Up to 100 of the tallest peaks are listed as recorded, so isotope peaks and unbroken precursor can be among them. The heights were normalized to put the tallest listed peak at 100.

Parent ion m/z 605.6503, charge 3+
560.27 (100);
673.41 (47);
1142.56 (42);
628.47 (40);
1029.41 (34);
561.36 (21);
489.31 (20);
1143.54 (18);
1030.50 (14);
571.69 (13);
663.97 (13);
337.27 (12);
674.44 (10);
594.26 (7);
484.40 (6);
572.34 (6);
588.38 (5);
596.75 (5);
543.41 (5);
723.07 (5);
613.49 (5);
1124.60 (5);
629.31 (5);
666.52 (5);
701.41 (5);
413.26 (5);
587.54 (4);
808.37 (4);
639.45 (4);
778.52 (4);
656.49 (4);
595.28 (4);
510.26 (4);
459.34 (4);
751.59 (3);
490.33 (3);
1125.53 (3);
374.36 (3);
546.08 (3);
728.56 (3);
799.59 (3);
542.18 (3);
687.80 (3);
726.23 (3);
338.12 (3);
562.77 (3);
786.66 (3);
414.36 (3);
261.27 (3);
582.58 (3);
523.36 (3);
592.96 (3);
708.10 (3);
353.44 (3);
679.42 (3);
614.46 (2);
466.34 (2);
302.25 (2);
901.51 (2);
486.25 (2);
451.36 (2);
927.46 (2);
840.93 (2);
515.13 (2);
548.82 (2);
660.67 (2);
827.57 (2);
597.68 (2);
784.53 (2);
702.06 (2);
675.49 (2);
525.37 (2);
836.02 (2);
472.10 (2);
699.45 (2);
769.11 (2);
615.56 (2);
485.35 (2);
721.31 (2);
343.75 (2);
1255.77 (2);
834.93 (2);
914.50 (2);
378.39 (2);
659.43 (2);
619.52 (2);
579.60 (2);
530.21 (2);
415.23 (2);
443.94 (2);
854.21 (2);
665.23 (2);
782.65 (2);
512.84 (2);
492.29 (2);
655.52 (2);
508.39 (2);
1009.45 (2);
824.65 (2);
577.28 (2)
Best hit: LSIGLEDADDLIADINK
Confidence: 99%
Competing matches: none found
Mods: none; Calculated monoisotopic mass: 1813.9309 Da; Precursor mass error: -1.0 ppm; Intensity explained: 69%; Bond coverage: 12 of 16; Precursor neutral mass: 1813.929 Da; Order not fixed by the main ion series: L1-I3, A8-D9, N16-K17
Peak identities:
y2 261.27
y6++ 337.27
y3 374.36
y8++ 451.36
b5-H2O 466.34
b5 484.40
b5 M+1 485.35
y4 489.31
y4 M+1 490.33
y5 560.27
y5 M+1 561.36
b11++ 571.69
b6 613.49
b6 M+1 614.46
b12++ 628.47
b13++ 663.97
y12++ 666.52
y6 673.41
y6 M+1 674.44
y13++ 723.07
b7 728.56
y14++ 751.59
y8 901.51
b10 1029.41
b10 M+1 1030.50
b11 1142.56
b11 M+1 1143.54

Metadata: Species listed for the study: Bathymodiolus thermophilus and Bathymodiolus azoricus. The sample: material: gill tissue. Proteins were cut into peptides with trypsin. Fragment tolerance: 0.5 m/z.